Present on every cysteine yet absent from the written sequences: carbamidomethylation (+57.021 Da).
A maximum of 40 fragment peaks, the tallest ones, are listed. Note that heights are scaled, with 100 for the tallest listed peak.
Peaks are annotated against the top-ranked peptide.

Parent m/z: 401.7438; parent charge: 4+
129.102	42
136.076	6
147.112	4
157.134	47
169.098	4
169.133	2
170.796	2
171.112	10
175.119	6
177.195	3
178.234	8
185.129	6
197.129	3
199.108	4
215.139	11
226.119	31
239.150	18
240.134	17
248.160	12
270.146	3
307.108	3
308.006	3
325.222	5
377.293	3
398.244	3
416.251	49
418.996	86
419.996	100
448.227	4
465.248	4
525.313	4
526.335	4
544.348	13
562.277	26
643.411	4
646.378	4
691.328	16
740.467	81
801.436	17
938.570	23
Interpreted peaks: y1 +K at 147.112 | y2 +T at 248.160 | y4 +PA at 416.251 | y5 +K at 544.348 | y6 +V at 643.411 | y6+++ at 215.139 | y7 +P at 740.467 | y9 +PT at 938.570 | y12++ +KPQ at 646.378 | b2 +AL at 185.129 | y1-H2O at 129.102 | y4-H2O at 398.244 | y5-H2O at 526.335 | y10-NH3++ at 525.313 | a2 at 157.134 | PAT internal at 270.146 | PVK internal at 325.222
Leading candidate: ALQKPQPTPVKPATK
Confidence in the match: secure
Chemical formula: C73H126N20O20 | Theoretical neutral mass: 1602.9457 Da | Intensity explained: 46% | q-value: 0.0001 | Protein's organism: Trichoplusia ni | Measured neutral mass: 1602.946 Da

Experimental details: Species in the dataset: Spodoptera frugiperda and Trichoplusia ni. The sample: strain: High Five; material: cells; extract: tryptic peptides, high pH reversed-phase prefractionated; method: MaxQuant Andromeda peak list, HCD FTMS. The enzyme used for digestion was trypsin. Fragments with a clear isotope pattern were recalculated as singly charged ions.